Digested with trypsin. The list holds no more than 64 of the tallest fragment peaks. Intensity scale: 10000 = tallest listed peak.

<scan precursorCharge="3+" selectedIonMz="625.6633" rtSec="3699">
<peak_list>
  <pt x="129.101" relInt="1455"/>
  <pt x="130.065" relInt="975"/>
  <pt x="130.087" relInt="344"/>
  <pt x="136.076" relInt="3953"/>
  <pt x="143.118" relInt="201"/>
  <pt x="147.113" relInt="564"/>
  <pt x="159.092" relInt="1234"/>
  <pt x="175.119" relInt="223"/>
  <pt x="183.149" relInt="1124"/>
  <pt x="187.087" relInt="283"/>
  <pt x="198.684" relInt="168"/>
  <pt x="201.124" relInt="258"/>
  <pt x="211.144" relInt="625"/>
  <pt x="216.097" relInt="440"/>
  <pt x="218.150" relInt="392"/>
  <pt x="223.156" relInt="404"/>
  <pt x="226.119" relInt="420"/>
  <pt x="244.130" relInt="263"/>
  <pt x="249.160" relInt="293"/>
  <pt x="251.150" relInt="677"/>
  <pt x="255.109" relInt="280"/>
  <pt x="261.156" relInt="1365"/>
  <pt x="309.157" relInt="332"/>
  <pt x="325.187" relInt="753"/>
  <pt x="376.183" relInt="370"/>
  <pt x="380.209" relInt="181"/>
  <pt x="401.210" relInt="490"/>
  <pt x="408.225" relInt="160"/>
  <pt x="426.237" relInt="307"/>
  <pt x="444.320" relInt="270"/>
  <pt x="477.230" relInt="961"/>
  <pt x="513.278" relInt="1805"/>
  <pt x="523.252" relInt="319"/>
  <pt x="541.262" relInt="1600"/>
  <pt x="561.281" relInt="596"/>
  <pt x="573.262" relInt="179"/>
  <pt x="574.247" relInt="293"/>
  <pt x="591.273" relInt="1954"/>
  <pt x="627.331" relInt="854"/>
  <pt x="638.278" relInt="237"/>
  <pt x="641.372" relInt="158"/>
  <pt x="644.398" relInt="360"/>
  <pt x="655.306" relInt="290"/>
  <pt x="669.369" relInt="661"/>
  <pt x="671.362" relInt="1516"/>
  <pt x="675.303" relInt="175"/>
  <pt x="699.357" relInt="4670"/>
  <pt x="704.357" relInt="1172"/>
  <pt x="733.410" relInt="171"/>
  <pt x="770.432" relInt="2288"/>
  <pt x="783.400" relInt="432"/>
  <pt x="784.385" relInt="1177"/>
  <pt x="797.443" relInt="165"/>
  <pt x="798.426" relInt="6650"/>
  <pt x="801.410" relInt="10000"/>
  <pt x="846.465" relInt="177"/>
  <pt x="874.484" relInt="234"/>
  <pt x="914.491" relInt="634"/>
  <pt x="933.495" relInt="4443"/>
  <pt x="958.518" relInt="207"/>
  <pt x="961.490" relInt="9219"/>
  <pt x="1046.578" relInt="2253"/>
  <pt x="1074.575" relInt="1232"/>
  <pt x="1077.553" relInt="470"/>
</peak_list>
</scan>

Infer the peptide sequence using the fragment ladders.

With a charge of 3+, the precursor at m/z 625.6633 amounts to 1873.968 Da as a neutral molecule.

y series read C-terminus first; origin at water plus a proton (19.018):
y1 147.113: +128.095 = K
y2 261.156: +114.043 = N
y3 376.183: +115.027 = D
y4 477.230: +101.047 = T
y5 591.273: +114.043 = N
y6 704.357: +113.084 = L/I
y7 801.410: +97.053 = P
y8 914.491: +113.081 = L/I
y9 1077.553: +163.062 = Y
From the final y ion to the whole peptide (MH+): 797.42 = an unassigned stretch

b ions: N-terminus first, starting mass one proton (1.007):
b? 513.278: +512.271 = an unassigned stretch
b? 699.357: +186.079 = W
b? 798.426: +99.069 = V
b? 961.490: +163.064 = Y
b? 1074.575: +113.085 = L/I

Partial sequence: <gap 512.271>WVYLPLNTDNK. L is written for L/I.

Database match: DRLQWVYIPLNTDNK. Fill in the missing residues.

512.271 Da is DRLQ, whose residues add up to 512.271.
The whole peptide comes to 1873.969 Da, against 1873.968 measured.

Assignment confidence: very strong, 99%
Fragment annotation:
y1	147.113
y2	261.156
y3	376.183
y4	477.230
y5	591.273
y6	704.357
y7	801.410
y7^2	401.210
y8	914.491
y9	1077.553
b4	513.278
b5	699.357
b6	798.426
b7	961.490
b8	1074.575
y1-H2O	129.101
y1-NH3	130.087
y2-NH3	244.130
y5-H2O	573.262
y5-NH3	574.247
y7-H2O	783.400
y7-NH3	784.385
b2-NH3	255.109
a5	671.362
a6	770.432
a7	933.495
a8	1046.578
int(IP-CO)	183.149
int(IP)	211.144
int(NT)	216.097
int(PLN)	325.187
int(PLNT)	426.237
int(PLNTD)	541.262
int(PLNTDN)	655.306
imm. Y	136.076
imm. W	159.092
Another precursor seems to contribute: HLFYHADTNKDGLLTEAEIIAK (4+), giving y2 218.150, b2 251.150, y4 444.320, b4 561.281, y6 644.398, y8 874.484